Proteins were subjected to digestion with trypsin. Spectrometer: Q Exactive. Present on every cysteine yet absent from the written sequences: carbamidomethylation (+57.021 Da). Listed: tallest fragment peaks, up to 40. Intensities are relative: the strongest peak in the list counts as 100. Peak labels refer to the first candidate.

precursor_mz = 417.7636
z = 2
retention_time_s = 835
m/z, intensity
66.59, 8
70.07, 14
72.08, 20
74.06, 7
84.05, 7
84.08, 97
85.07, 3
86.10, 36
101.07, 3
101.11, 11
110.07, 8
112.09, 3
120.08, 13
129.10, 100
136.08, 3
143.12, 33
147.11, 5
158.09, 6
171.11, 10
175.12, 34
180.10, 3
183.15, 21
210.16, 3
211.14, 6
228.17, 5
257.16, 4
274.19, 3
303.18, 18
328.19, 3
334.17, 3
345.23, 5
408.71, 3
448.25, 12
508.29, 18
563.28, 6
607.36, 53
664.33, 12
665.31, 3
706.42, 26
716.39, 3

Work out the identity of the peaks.
175.12 [y1 +R], 274.19 [y2 +V], 345.23 [y3 +A], 508.29 [y4 +Y], 607.36 [y5 +V], 706.42 [y6 +V], 228.17 [b2 +KV], 158.09 [y1-NH3], 257.16 [y2-NH3], 328.19 [y3-NH3], 210.16 [b2-H2O], 211.14 [b2-NH3], 101.11 [a1], 72.08 [imm. V], 84.08 [imm. K-NH3], 112.09 [imm. R-NH3], 136.08 [imm. Y]

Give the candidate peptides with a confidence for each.
1. KVVYAVR 99%